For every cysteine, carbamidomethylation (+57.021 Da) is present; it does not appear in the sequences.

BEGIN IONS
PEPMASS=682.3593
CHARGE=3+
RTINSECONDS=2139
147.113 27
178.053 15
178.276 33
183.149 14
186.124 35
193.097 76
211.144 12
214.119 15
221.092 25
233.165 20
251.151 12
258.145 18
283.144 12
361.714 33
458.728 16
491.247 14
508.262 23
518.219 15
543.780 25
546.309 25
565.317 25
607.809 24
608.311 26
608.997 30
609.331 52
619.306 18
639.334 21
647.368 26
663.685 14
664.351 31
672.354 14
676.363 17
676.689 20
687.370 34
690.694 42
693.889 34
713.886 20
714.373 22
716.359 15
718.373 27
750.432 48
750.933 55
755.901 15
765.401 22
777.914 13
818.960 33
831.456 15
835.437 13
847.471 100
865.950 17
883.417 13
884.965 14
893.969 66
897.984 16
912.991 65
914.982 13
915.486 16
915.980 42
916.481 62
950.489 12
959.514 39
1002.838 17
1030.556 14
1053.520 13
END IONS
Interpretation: GYMGHLTRVAGALVQNTEK [secure, 99%]
Mods: none
Formula: C88H145N27O27S
Calculated monoisotopic mass: 2044.0524 Da
Precursor mass error: +1.8 ppm
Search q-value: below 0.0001
Observed mass: 2044.056 Da
Residues whose order the peaks leave open: G1-Y2, T7-R8, G11-A12, N16-E18
Annotated peaks: y1 at 147.113, a2 at 193.097, b2 at 221.092, internal-HL at 251.151, y2-H2O at 258.145, b8^2+ at 458.728, y4 at 491.247, b9^2+ at 508.262, b10^2+ at 543.780, y11^2+ at 565.317, b12^2+ at 607.809, b12^2+ isotope at 608.311, y17^3+ at 608.997, y17^3+ isotope at 609.331, y5 at 619.306, b13^2+ at 664.351, p-NH3^3+ at 676.689, y13^2+ at 693.889, b14^2+ at 713.886, y6 at 718.373, y14^2+ at 750.432, y14^2+ isotope at 750.933, b15^2+ at 777.914, y15^2+ at 818.960, y7 at 831.456, y16^2+ at 847.471, y17^2+ at 912.991, y9 at 959.514, y10 at 1030.556

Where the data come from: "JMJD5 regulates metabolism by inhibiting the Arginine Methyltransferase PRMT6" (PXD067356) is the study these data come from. The study covers Homo sapiens and Mus musculus. Experimental condition: genotype: JMJD5 catalytically dead mutant. The protease here was trypsin. Mass spectrometer Orbitrap Fusion Lumos, fragmentation HCD.